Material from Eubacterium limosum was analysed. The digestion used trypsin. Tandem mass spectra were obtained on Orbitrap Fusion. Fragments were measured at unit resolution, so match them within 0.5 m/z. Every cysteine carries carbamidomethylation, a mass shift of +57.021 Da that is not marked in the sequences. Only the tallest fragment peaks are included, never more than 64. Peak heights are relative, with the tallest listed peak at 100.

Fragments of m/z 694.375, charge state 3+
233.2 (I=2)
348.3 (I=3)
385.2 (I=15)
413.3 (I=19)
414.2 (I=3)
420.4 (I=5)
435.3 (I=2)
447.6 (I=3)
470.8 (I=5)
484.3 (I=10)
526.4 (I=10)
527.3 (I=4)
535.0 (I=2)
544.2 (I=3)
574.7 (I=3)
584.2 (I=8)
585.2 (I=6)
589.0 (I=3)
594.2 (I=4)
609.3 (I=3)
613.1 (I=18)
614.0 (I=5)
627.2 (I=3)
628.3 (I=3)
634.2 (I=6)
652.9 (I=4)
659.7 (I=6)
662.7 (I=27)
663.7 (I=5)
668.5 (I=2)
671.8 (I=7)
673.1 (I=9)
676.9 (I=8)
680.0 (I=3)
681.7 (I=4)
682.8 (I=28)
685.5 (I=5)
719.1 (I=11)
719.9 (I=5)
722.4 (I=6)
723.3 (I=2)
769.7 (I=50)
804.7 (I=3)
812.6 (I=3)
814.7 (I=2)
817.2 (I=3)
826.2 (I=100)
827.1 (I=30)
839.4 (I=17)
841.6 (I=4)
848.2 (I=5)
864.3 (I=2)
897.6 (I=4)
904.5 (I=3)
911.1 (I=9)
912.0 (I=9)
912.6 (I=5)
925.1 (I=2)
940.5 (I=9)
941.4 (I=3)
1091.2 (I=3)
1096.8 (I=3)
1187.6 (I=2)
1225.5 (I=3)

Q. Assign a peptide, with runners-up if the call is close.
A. EMGILTIGVVTKPFSFEGR (prob. 99%)

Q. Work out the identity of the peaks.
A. a2 at 233.2; b4-H2O at 413.3; b4-H2O isotope at 414.2; y8++ at 484.3; b5-H2O or y9-NH3++ at 526.4; y9++ at 535.0; b5 at 544.2; b12-H2O++ at 613.1; b6-H2O at 627.2; y12++ at 662.7; y13++ at 719.1; y14++ at 769.7; y15++ at 826.2; y7 at 839.4; y17++ at 911.1

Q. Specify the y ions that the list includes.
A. y7, y8, y9, y12, y13, y14, y15 and y17.

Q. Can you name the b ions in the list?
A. b5.